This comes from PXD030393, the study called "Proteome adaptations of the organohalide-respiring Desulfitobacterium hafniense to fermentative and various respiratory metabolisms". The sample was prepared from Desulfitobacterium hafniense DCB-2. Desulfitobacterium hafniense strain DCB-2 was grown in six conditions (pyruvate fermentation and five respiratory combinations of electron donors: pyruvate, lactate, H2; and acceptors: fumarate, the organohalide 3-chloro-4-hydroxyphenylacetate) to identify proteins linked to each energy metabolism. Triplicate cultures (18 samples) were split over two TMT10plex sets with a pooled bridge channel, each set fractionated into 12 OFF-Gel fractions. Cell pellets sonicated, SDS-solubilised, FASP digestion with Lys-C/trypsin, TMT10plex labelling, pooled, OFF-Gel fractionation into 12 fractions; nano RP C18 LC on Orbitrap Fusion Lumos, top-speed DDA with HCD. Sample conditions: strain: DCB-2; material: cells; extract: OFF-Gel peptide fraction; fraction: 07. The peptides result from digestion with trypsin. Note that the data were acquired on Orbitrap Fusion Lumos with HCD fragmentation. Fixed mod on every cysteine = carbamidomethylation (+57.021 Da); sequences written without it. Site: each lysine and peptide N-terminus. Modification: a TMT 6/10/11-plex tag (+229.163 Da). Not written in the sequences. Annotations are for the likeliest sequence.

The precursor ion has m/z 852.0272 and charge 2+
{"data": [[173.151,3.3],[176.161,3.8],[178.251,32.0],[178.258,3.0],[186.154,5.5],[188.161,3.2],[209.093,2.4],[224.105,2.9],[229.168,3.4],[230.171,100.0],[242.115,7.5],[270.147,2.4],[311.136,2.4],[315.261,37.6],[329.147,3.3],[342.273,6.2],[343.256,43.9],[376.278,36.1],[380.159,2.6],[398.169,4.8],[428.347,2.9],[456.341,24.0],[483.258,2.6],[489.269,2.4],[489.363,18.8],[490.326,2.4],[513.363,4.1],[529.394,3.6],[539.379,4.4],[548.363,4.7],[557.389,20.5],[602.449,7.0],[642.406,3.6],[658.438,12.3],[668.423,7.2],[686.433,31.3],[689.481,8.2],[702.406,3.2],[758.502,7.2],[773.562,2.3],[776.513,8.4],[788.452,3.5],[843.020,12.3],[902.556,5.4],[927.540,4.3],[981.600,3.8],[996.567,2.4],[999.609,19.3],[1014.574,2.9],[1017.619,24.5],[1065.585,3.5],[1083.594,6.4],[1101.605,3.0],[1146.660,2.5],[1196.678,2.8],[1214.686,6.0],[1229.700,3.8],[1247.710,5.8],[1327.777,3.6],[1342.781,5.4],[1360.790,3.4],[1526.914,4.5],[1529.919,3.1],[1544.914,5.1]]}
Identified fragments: y_1 at 376.278 | y_2 at 489.363 | y_3 at 602.449 | y_4 at 689.481 | y_5 at 776.513 | y_7 at 1017.619 | y_8 at 1146.660 | y_9 at 1247.710 | y_10 at 1360.790 | b_1 at 343.256 | b_2 at 456.341 | b_3 at 557.389 | b_4 at 686.433 | b_6 at 927.540 | b_7 at 1014.574 | b_8 at 1101.605 | b_9 at 1214.686 | b_10 at 1327.777 | y_5-H2O at 758.502 | y_7-H2O at 999.609 | y_9-H2O at 1229.700 | y_10-H2O at 1342.781 | b_3-H2O at 539.379 | b_4-H2O at 668.423 | b_7-H2O at 996.567 | b_8-H2O at 1083.594 | b_9-H2O at 1196.678 | a_1 at 315.261 | a_2 at 428.347 | a_3 at 529.394 | a_4 at 658.438 | precursor-H2O++ at 843.020 | internal-P[Oxidation]Q at 242.115 | internal-P[Oxidation]QS-H2O at 311.136 | internal-P[Oxidation]QS at 329.147 | whole tag at 230.171
Peptide call: ILTEP[Oxidation]QSSLIK
Confidence: 65%
Precursor neutral mass: 1702.040 Da